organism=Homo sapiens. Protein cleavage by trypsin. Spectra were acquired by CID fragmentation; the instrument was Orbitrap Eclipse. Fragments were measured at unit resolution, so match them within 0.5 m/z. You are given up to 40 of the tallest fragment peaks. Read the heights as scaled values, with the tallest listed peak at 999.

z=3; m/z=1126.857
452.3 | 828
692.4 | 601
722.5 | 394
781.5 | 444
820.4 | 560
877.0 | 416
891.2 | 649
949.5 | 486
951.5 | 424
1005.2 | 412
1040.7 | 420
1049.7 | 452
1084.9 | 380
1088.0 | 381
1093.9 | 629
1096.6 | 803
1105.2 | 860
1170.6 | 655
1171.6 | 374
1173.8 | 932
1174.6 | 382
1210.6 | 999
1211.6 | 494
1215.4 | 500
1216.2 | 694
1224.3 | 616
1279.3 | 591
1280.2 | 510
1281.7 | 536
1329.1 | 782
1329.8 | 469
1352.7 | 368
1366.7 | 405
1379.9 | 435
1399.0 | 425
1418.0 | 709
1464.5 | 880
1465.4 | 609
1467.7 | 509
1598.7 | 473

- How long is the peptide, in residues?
  Number of residues: 26.

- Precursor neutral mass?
  (m/z − 1.00728) × 3 = 3377.549 Da.

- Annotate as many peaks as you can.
  b(1) at 452.3 | y(5) at 692.4 | b(4) at 781.5 | y(6) at 820.4 | b(13)(2+) at 891.2 | y(7) at 949.5 | b(16)(2+) at 1049.7 | b(17)(2+) at 1084.9 | y(8) at 1096.6 | y(19)(2+) at 1105.2 | b(7) at 1170.6 | b(7)+i at 1171.6 | y(20)(2+) at 1173.8 | y(9) at 1210.6 | y(9)+i at 1211.6 | y(21)(2+) at 1224.3 | y(10) at 1281.7 | y(11) at 1352.7 | b(9) at 1366.7 | b(22)(2+) at 1418.0 | y(25)(2+) at 1464.5 | y(12) at 1467.7 | y(13) at 1598.7

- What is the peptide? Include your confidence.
  [TMTpro]-FTLDC[Trioxidation]THPVEDGIMDAANFEQFLQER (good, 85%)

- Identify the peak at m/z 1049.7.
  m/z 1049.7 corresponds to b(16)(2+), i.e. the first 16 residues (FTLDCTHPVEDGIMDA), charge 2+.

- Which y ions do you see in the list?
  y5, y6, y7, y8, y9, y10, y11, y12, y13, y19, y20, y21 and y25.

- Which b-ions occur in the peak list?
  b1, b4, b7, b9, b13, b16, b17 and b22.